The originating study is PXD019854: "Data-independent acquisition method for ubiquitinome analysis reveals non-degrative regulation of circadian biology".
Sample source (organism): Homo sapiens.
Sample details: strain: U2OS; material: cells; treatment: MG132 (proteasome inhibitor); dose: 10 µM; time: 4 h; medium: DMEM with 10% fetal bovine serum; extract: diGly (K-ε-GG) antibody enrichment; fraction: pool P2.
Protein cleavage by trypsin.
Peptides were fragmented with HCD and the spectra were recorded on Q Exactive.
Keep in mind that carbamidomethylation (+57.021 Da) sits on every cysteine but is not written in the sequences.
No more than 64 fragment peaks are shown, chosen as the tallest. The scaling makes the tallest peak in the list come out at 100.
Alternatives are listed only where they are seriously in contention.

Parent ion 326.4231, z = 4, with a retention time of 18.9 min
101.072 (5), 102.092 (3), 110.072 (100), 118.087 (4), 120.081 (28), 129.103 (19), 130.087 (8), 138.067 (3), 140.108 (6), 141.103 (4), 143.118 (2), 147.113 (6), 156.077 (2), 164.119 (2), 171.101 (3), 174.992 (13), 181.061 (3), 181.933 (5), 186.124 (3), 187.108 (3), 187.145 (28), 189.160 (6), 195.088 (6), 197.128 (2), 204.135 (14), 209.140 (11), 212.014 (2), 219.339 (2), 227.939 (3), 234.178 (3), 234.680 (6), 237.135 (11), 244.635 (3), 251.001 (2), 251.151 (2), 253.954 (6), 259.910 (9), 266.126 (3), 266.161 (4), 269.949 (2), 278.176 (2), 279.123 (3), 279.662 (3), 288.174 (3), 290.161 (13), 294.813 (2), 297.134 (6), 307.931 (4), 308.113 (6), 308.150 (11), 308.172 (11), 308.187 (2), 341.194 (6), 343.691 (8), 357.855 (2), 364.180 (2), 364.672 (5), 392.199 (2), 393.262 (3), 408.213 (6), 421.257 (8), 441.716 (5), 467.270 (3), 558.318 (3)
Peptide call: HVALHQEFHGK, probability 99%
Share of listed intensity explained: 64% | Backbone bonds with an ion: 9 of 10 | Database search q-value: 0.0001 | Neutral mass: 1301.663 Da
Fragment ions: Q immonium = 101.072; H immonium = 110.072; F immonium = 120.081; y1-H2O = 129.103; y1-NH3 = 130.087; y1 = 147.113; y3++ = 171.101; y2-H2O = 186.124; y2-NH3 = 187.108; HG internal = 195.088; y2 = 204.135; a2 = 209.140; b2 = 237.135; y4++ = 244.635; LH internal = 251.151; HQ internal = 266.126; b5++ = 279.662; b3-H2O = 290.161; y7+++ = 294.813; b3 = 308.172; y3 = 341.194; b6++ = 343.691; y6-H2O++ = 364.180; y6-NH3++ = 364.672; a4 = 393.262; b7++ = 408.213; b4 = 421.257; y7++ = 441.716; b5 = 558.318